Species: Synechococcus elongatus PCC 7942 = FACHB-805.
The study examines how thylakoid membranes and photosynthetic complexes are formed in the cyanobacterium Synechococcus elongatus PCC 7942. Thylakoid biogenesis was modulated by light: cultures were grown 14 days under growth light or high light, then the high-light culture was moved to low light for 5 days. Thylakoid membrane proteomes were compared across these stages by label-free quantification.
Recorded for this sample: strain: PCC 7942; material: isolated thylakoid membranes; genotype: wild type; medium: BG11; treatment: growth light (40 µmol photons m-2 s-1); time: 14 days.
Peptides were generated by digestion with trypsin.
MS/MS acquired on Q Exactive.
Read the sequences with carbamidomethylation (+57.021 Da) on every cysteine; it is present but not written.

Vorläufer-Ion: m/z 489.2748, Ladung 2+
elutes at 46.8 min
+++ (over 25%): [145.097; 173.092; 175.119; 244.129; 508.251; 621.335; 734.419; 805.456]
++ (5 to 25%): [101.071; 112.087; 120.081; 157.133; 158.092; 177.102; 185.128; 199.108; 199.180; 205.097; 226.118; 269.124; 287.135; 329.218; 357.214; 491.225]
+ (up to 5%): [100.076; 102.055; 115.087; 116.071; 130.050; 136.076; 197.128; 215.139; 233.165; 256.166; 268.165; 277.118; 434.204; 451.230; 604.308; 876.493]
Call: TAALLGFER
Est. probability: 0.99
Modifications: none
Molecular formula: C44H72N12O13
Calculated monoisotopic mass: 976.5342 Da
Intensity explained: 89%
Bond coverage: 7 of 8
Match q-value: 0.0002
Precursor neutral mass: 976.535 Da
Residues the ladder does not order: F7-E8
Marked peaks: 173.092 -> b2, 145.097 -> a2, 244.129 -> b3, 621.335 -> y5, 508.251 -> y4, 805.456 -> y7, 175.119 -> y1, 734.419 -> y6, 120.081 -> imm F, 157.133 -> AL-CO internal, 287.135 -> y2-NH3, 185.128 -> AL internal, 177.102 -> GF-CO internal, 491.225 -> y4-NH3, 226.118 -> b3-H2O, 329.218 -> a4, 357.214 -> b4, 158.092 -> y1-NH3, 205.097 -> GF internal, 112.087 -> imm R-NH3, 604.308 -> y5-NH3, 876.493 -> y8, 434.204 -> y3-NH3, 451.230 -> y3, 277.118 -> FE internal, 102.055 -> imm E, 256.166 -> AAL internal